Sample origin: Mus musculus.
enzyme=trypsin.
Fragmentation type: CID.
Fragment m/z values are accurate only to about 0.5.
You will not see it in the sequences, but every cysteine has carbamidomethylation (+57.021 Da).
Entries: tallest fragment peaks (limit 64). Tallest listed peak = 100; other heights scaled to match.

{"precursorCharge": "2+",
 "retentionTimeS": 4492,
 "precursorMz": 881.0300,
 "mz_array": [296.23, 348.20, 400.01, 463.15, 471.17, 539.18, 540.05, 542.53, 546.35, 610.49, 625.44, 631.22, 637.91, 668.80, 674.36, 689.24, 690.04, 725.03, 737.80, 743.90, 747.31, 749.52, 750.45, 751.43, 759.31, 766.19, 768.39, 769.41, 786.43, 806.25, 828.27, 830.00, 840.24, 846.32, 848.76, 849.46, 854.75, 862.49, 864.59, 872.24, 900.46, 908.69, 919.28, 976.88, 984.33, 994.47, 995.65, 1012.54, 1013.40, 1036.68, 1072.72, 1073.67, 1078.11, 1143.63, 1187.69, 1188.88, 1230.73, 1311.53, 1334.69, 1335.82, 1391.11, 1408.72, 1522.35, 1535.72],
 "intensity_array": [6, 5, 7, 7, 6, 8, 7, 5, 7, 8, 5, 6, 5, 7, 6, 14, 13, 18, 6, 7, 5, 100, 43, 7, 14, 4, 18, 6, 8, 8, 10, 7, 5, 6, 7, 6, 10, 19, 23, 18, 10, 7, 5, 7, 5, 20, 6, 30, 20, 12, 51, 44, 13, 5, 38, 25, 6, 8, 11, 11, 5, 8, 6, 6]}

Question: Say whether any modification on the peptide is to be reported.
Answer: Yes - oxidation on M5 and a heavy SILAC label on K16.

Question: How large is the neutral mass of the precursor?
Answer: A neutral mass of 1760.045 Da follows from (m/z − 1.00728) × 2.

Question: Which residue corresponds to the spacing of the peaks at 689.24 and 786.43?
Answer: The spacing comes out at 97.19. That corresponds to proline (P), residue mass 97.05.

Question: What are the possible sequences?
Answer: LLSLM(+15.99)DPLLPLSVLSK(+6.02)
Estimated probability: 99%

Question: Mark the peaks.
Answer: y7 (749.52); y10 (1072.72); y10 13C (1073.67); y7 13C (750.45); y11 (1187.69); b9 (1012.54); y11 13C (1188.88); b9 13C (1013.40); b9-H2O (994.47); y8 (862.49); b7-H2O (768.39); prec-H2O^2 (872.24); b6 (689.24); y12 (1334.69); b13 (1408.72); y5 (539.18); b7 (786.43); a5 (546.35); b7-H2O 13C (769.41); b3-H2O (296.23); b9-H2O 13C (995.65)

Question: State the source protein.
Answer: Hormone-sensitive lipase (Lipe, P54310), residues 465 to 480.